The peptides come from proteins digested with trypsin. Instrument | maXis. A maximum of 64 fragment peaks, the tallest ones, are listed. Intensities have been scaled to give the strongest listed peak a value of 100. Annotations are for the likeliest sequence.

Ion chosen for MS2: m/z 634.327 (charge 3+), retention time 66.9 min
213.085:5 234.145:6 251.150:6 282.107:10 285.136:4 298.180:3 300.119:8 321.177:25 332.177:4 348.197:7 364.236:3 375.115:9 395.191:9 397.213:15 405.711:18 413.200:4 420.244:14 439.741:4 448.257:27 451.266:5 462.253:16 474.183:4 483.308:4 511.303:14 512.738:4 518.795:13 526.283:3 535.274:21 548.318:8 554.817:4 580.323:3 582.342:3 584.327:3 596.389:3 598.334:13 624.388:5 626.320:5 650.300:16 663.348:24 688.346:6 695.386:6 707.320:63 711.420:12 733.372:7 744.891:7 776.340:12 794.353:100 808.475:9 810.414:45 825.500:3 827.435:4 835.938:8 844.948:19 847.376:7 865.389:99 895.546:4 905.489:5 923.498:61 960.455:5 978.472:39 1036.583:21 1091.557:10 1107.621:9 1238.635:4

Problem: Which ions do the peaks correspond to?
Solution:
  213.085 b2
  234.145 y2
  251.150 int LH
  282.107 b3-18
  285.136 int HF
  300.119 b3
  321.177 y3
  332.177 b6(2+)
  364.236 int ILH
  375.115 int SGDD
  395.191 b4-18
  405.711 b7(2+)
  413.200 b4
  420.244 y4
  451.266 int SILH
  462.253 b8(2+)
  511.303 int ILHF
  518.795 b9(2+)
  526.283 b5
  535.274 y5
  548.318 int PSILH
  650.300 y6
  663.348 b6
  688.346 y13(2+)
  695.386 int PSILHF
  707.320 y7
  744.891 y14(2+)
  776.340 y8-18
  794.353 y8
  810.414 b7
  835.938 y16-18(2+)
  844.948 y16(2+)
  847.376 y9-18
  865.389 y9
  905.489 b8-18
  923.498 b8
  960.455 y10-18
  978.472 y10
  1036.583 b9
  1091.557 y11
  1107.621 b10
  1238.635 y12

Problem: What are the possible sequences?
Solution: DPSILHFLLASGDDVSSK
Assignment confidence: firm

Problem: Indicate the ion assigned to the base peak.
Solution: For m/z 794.353, the assignment is y8: the last 8 residues (SGDDVSSK), charge 1+.

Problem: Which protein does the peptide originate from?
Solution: Protein LUTEIN DEFICIENT 5, chloroplastic (CYP97A3, Q93VK5), residues 348 to 365 (other genes whose proteins hold it: 1).